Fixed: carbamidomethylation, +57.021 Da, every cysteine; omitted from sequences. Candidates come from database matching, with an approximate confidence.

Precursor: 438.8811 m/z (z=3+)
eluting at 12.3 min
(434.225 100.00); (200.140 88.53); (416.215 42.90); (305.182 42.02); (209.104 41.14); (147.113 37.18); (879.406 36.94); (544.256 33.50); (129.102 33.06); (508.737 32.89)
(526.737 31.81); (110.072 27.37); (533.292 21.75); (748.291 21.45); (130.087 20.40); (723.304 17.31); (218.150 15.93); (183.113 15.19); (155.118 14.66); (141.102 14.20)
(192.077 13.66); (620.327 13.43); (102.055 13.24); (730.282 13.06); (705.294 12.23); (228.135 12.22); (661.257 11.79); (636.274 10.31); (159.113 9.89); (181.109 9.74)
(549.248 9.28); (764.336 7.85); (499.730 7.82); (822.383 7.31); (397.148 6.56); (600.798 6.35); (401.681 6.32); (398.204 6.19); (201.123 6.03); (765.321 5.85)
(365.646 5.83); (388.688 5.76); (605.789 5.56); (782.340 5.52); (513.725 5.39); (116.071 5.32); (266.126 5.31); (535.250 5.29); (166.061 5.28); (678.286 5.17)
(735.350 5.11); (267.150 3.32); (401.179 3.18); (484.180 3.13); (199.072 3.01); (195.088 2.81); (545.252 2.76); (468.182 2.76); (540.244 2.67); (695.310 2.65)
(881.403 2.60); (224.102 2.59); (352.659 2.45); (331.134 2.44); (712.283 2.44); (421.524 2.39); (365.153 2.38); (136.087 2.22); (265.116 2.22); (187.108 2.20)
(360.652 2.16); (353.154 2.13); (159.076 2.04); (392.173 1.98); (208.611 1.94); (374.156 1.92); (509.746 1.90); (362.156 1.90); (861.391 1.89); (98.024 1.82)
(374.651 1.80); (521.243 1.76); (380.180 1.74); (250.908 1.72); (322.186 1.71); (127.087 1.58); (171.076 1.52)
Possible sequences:
1. NIAHGSDSVESAK (confidence 99%)
PTMs: none
Molecular formula: C53H87N17O22
Calculated mass: 1313.6212 Da
Share of listed intensity explained: 72%
Cleavages seen: 12 of 12
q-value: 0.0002
Measured neutral mass: 1313.621 Da
Order taken from the database: none
What each peak is: 102.055 is immonium E | 110.072 is immonium H | 129.102 is y1-H2O | 130.087 is y1-NH3 | 147.113 is y1 | 159.076 is int(SA) | 159.113 is int(SV-CO) | 187.108 is int(SV) | 195.088 is int(HG) | 200.140 is a2 | 201.123 is y2-NH3 | 208.611 is y4-H2O(2+) | 209.104 is y4-NH3(2+) | 218.150 is y2 | 228.135 is b2 | 266.126 is int(AHG) | 267.150 is y5(2+) | 305.182 is y3 | 322.186 is int(IAH) | 353.154 is int(AHGS) | 397.148 is int(HGSD) | 416.215 is y4-H2O | 434.225 is y4 | 499.730 is y10-H2O(2+) | 508.737 is y10(2+) | 533.292 is y5 | 535.250 is y11-H2O(2+) | 540.244 is b11-H2O(2+) | 544.256 is y11(2+) | 549.248 is b11(2+) | 600.798 is y12(2+) | 620.327 is y6 | 678.286 is b7-NH3 | 695.310 is b7 | 735.350 is y7 | 764.336 is b8-H2O | 765.321 is b8-NH3 | 782.340 is b8 | 822.383 is y8 | 861.391 is y9-H2O | 879.406 is y9 | 881.403 is b9

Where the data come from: Cleaved with trypsin. Instrument: Q Exactive Plus.